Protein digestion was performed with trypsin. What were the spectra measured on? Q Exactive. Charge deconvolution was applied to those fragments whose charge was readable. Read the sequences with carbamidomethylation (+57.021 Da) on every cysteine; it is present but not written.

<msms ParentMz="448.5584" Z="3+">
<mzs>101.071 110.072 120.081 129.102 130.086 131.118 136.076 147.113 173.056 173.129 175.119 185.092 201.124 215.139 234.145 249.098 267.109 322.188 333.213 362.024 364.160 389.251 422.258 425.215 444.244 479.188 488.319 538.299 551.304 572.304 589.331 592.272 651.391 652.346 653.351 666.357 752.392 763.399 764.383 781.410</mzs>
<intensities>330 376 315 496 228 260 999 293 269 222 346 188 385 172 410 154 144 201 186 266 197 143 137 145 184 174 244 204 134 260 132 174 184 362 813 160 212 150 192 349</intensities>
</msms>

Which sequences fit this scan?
{"DPEHIYQQVSK": "99%"}

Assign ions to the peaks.
ion	m/z
y1 +K	147.113
y2 +S	234.145
y3 +V	333.213
y5 +QQ	589.331
y6 +Y	752.392
b4	479.188
b5 +I	592.272
y1-H2O	129.102
y1-NH3	130.086
y4-NH3	444.244
y5-NH3	572.304
a2	185.092
int PEH	364.160
imm Q	101.071
imm H	110.072
imm Y	136.076

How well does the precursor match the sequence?
The calculated m/z comes out at 448.5579, for an error of +1.2 ppm.

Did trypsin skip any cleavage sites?
There are none.

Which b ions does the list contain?
b4 and b5.

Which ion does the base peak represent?
Identity of m/z 136.076: imm Y - the immonium ion of tyrosine.